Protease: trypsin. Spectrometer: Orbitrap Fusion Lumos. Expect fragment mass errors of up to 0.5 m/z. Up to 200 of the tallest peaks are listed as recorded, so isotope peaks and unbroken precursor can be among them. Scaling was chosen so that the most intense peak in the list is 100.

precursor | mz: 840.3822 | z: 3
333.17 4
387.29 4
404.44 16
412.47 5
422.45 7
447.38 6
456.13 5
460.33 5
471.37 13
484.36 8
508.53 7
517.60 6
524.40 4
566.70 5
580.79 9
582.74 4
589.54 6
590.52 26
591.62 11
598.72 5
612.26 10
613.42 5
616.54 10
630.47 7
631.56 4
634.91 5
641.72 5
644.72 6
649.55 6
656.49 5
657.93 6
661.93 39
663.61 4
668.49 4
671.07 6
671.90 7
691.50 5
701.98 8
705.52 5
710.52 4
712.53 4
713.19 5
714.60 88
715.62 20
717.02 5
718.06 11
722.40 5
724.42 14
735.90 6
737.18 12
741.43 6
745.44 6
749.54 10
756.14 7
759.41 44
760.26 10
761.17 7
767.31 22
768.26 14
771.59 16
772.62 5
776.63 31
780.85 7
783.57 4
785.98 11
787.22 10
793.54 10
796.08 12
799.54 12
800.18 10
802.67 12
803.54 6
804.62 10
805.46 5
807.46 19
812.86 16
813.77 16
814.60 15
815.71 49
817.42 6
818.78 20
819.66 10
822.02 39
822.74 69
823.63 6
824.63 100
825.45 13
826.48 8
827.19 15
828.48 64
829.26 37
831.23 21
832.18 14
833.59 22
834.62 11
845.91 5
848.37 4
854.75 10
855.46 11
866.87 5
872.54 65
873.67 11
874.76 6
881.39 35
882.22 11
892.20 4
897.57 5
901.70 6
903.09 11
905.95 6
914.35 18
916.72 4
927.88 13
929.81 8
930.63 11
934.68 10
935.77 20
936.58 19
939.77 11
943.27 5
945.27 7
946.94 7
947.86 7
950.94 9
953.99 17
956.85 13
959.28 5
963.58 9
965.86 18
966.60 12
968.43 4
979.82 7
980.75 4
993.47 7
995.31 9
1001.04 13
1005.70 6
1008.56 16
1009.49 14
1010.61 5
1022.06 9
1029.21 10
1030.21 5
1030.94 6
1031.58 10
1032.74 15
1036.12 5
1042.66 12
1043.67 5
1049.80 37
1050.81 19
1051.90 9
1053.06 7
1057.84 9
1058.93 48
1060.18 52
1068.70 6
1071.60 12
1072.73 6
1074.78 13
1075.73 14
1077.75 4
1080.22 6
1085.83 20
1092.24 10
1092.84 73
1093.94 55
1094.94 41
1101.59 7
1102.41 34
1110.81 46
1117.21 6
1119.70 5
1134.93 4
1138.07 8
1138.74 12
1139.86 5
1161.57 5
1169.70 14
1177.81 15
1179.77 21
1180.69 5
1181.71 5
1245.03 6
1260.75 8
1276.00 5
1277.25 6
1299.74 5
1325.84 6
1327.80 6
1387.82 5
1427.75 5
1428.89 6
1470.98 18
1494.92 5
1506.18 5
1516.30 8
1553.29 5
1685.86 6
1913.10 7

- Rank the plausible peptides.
  DALTTEQLGYSYQDTGDAWASAR (confident, 99%)

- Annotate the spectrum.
  404.44 -> y4, 484.36 -> b5-H2O, 589.54 -> y11 2+, 590.52 -> y5, 591.62 -> y5 13C, 671.07 -> y12 2+, 714.60 -> y13 2+, 759.41 -> b7, 760.26 -> b7 13C, 776.63 -> y7, 793.54 -> b14 2+, 796.08 -> y14 2+, 824.63 -> y15 2+, 833.59 -> y8, 834.62 -> y8 13C, 872.54 -> b8 or b16 2+, 881.39 -> y16 2+, 934.68 -> y9, 945.27 -> y17 2+, 956.85 -> b18-H2O 2+, 965.86 -> b18 2+, 1031.58 -> y10-H2O, 1049.80 -> y10, 1050.81 -> y10 13C, 1058.93 -> b19 2+, 1060.18 -> y19 2+, 1074.78 -> b10-H2O, 1075.73 -> b10-NH3, 1092.84 -> b10, 1093.94 -> b10 13C, 1110.81 -> y20 2+, 1177.81 -> y11, 1179.77 -> b11, 1180.69 -> b11 13C, 1427.75 -> y13, 1428.89 -> y13 13C, 1470.98 -> b13